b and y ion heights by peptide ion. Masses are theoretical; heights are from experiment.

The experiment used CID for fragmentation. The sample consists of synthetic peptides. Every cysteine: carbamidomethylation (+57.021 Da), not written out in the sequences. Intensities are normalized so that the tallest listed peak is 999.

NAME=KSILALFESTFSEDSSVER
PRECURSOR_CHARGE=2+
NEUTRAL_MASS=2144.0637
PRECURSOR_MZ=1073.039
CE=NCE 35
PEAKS
peak(1519.655, 999) "y13"
peak(1243.544, 815) "y11"
peak(1055.464, 644) "y9"
peak(1372.586, 644) "y12"
peak(908.396, 592) "y8"
peak(1632.739, 486) "y14"
peak(1703.776, 355) "y15"
peak(1156.512, 342) "y10"
peak(902.535, 329) "b8"
peak(577.294, 289) "y5"
peak(1237.683, 263) "b11"
peak(773.492, 250) "b7"
peak(1568.784, 250) "b14"
peak(1008.992, 237) "y18(2+)"
peak(989.567, 210) "b9"
peak(821.364, 197) "y7"
peak(626.424, 171) "b6"
peak(1324.715, 158) "b12"
peak(1816.860, 158) "y16"
peak(965.476, 131) "y17(2+)"
peak(692.321, 118) "y6"
peak(1090.614, 105) "b10"
peak(1970.959, 105) "b18"
peak(1453.757, 92) "b13"
peak(513.340, 79) "b5"
peak(816.873, 79) "y14(2+)"
peak(921.462, 79) "b17(2+)"
peak(490.262, 66) "y4"
peak(495.287, 66) "b9(2+)"
peak(1841.917, 66) "b17"
peak(828.412, 53) "b15(2+)"
peak(908.934, 53) "y16(2+)"
peak(1655.816, 53) "b15"
peak(784.896, 39) "b14(2+)"
peak(985.983, 39) "b18(2+)"
peak(442.302, 26) "b4"
peak(619.345, 26) "b11(2+)"
peak(760.331, 26) "y13(2+)"
peak(1929.944, 26) "y17"
peak(578.759, 13) "y10(2+)"
peak(622.276, 13) "y11(2+)"
peak(686.797, 13) "y12(2+)"
peak(852.392, 13) "y15(2+)"
peak(871.928, 13) "b16(2+)"
peak(1742.848, 13) "b16"
//

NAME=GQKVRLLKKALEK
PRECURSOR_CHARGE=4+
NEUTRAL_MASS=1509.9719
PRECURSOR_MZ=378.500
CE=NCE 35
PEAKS
peak(442.638, 999) "y11(3+)"
peak(351.241, 763) "b9(3+)"
peak(462.311, 472) "b8(2+)"
peak(455.629, 375) "b12(3+)"
peak(460.277, 375) "y4"
peak(399.940, 278) "y10(3+)"
peak(294.689, 194) "y5(2+)"
peak(599.406, 125) "y10(2+)"
peak(389.239, 111) "y3"
peak(366.917, 97) "y9(3+)"
peak(526.359, 97) "b9(2+)"
peak(186.087, 83) "b2"
peak(341.722, 83) "b6(2+)"
peak(358.737, 83) "y6(2+)"
peak(412.615, 83) "b11(3+)"
peak(147.113, 69) "y1"
peak(413.251, 69) "b4"
peak(276.155, 55) "y2"
peak(285.180, 55) "b5(2+)"
peak(398.264, 55) "b7(2+)"
peak(471.821, 55) "y8(2+)"
peak(588.372, 55) "y5"
peak(618.419, 42) "b11(2+)"
peak(795.520, 42) "b7"
peak(230.642, 28) "y4(2+)"
peak(314.182, 28) "b3"
peak(415.279, 28) "y7(2+)"
peak(485.324, 28) "y12(3+)"
peak(308.543, 14) "b8(3+)"
peak(314.883, 14) "y8(3+)"
peak(561.877, 14) "b10(2+)"
//

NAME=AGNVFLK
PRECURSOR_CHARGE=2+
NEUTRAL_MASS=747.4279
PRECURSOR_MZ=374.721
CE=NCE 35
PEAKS
peak(620.377, 999) "y5"
peak(407.265, 823) "y3"
peak(147.113, 558) "y1"
peak(129.066, 470) "b2"
peak(677.398, 441) "y6"
peak(342.177, 411) "b4"
peak(506.334, 382) "y4"
peak(602.330, 323) "b6"
peak(260.197, 264) "y2"
peak(310.692, 264) "y5(2+)"
peak(243.109, 235) "b3"
peak(489.246, 206) "b5"
peak(339.203, 118) "y6(2+)"
//

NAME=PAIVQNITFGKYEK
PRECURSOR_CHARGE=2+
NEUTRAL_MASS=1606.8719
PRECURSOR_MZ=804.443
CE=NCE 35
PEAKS
peak(771.404, 999) "y6"
peak(720.398, 474) "y12(2+)"
peak(1099.578, 474) "y9"
peak(872.451, 457) "y7"
peak(1227.637, 390) "y10"
peak(1326.705, 322) "y11"
peak(736.435, 254) "b7"
peak(624.335, 237) "y5"
peak(663.856, 220) "y11(2+)"
peak(985.535, 220) "y8"
peak(731.390, 203) "b13(2+)"
peak(282.181, 152) "b3"
peak(439.219, 152) "y3"
peak(755.917, 135) "y13(2+)"
peak(1169.668, 135) "b11"
peak(1461.774, 135) "b13"
peak(381.250, 119) "b4"
peak(509.308, 102) "b5"
peak(623.351, 102) "b6"
peak(984.551, 102) "b9"
peak(614.322, 85) "y10(2+)"
peak(837.483, 85) "b8"
peak(1332.731, 85) "b12"
peak(567.314, 68) "y4"
peak(666.869, 68) "b12(2+)"
peak(585.338, 51) "b11(2+)"
peak(1041.573, 51) "b10"
peak(276.155, 34) "y2"
peak(493.271, 34) "y8(2+)"
peak(550.293, 34) "y9(2+)"
//

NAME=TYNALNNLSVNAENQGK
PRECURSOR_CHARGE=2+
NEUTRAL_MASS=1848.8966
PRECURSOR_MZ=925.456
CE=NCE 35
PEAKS
peak(946.459, 999) "y9"
peak(760.358, 929) "y7"
peak(1287.629, 509) "y12"
peak(859.427, 340) "y8"
peak(1173.586, 310) "y11"
peak(904.452, 290) "b8"
peak(1059.543, 250) "y10"
peak(646.315, 230) "y6"
peak(793.400, 230) "y15(2+)"
peak(575.278, 170) "y5"
peak(446.236, 160) "y4"
peak(1400.713, 150) "y13"
peak(1090.553, 140) "b10"
peak(1275.633, 90) "b12"
peak(1471.750, 80) "y14"
peak(450.198, 70) "b4"
peak(563.282, 70) "b5"
peak(791.368, 70) "b7"
peak(1404.675, 70) "b13"
peak(1646.777, 70) "b15"
peak(677.325, 50) "b6"
peak(991.484, 50) "b9"
peak(1204.596, 50) "b11"
peak(332.193, 40) "y3"
peak(379.161, 30) "b3"
peak(1518.718, 30) "b14"
peak(1585.793, 20) "y15"
peak(736.379, 10) "y14(2+)"
peak(1703.798, 10) "b16"
//

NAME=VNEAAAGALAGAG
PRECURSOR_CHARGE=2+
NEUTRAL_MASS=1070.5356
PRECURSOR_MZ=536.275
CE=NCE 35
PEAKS
peak(516.278, 999) "y7"
peak(556.273, 758) "b6"
peak(587.315, 740) "y8"
peak(485.235, 648) "b5"
peak(388.219, 555) "y5"
peak(684.331, 481) "b8"
peak(797.415, 425) "b9"
peak(868.452, 278) "b10"
peak(658.352, 222) "y9"
peak(275.135, 203) "y4"
peak(459.256, 185) "y6"
peak(613.294, 185) "b7"
peak(925.474, 167) "b11"
peak(414.198, 148) "b4"
peak(204.098, 55) "y3"
peak(343.161, 55) "b3"
peak(729.389, 55) "y10"
peak(858.432, 37) "y11"
peak(214.119, 19) "b2"
//

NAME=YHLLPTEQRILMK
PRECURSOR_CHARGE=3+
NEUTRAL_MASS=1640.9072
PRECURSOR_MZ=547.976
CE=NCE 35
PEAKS
peak(671.400, 999) "y11(2+)"
peak(301.130, 290) "b2"
peak(614.858, 250) "y10(2+)"
peak(558.316, 140) "y9(2+)"
peak(394.744, 120) "y6(2+)"
peak(414.214, 110) "b3"
peak(748.408, 90) "b12(2+)"
peak(682.888, 80) "b11(2+)"
peak(527.298, 70) "b4"
peak(626.346, 30) "b10(2+)"
peak(739.929, 30) "y12(2+)"
peak(278.153, 20) "y2"
peak(504.321, 20) "y4"
peak(509.789, 20) "y8(2+)"
peak(854.441, 20) "b7"
peak(1115.624, 20) "y9"
peak(391.237, 10) "y3"
peak(491.753, 10) "b8(2+)"
peak(788.481, 10) "y6"
//

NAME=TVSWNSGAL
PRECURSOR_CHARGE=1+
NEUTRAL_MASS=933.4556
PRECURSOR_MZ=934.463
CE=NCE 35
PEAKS
peak(734.347, 999) "y7"
peak(803.368, 827) "b8"
peak(647.315, 421) "y6"
peak(461.235, 187) "y5"
peak(588.278, 140) "b5"
peak(732.331, 125) "b7"
peak(675.310, 78) "b6"
peak(474.235, 47) "b4"
peak(347.193, 16) "y4"
//

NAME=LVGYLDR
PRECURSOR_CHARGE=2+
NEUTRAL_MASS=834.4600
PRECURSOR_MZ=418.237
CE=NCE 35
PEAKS
peak(623.315, 999) "y5"
peak(213.160, 310) "b2"
peak(403.230, 60) "y3"
peak(722.383, 30) "y6"
peak(270.181, 20) "b3"
peak(433.245, 20) "b4"
peak(566.293, 20) "y4"
peak(175.119, 10) "y1"
peak(290.146, 10) "y2"
//

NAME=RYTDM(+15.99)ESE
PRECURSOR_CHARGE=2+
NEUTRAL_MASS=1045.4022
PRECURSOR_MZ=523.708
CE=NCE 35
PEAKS
peak(450.182, 999) "b7(2+)"
peak(899.356, 904) "b7"
peak(812.324, 714) "b6"
peak(235.092, 333) "y2"
peak(683.282, 214) "b5"
peak(511.170, 166) "y4"
peak(727.245, 166) "y6"
peak(364.135, 143) "y3"
peak(626.197, 95) "y5"
peak(342.145, 71) "b5(2+)"
peak(536.246, 48) "b4"
peak(406.666, 24) "b6(2+)"
//

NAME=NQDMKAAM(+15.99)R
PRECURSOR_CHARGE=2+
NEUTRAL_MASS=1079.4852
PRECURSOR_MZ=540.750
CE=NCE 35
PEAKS
peak(838.391, 999) "y7"
peak(464.229, 856) "y4"
peak(723.364, 785) "y6"
peak(358.136, 535) "b3"
peak(243.109, 464) "b2"
peak(592.324, 392) "y5"
peak(483.728, 357) "y8(2+)"
peak(393.191, 321) "y3"
peak(419.699, 285) "y7(2+)"
peak(489.176, 285) "b4"
peak(688.308, 143) "b6"
peak(362.186, 107) "y6(2+)"
peak(175.119, 71) "y1"
peak(322.154, 71) "y2"
peak(617.271, 71) "b5"
peak(906.381, 71) "b8"
peak(296.665, 36) "y5(2+)"
peak(759.345, 36) "b7"
//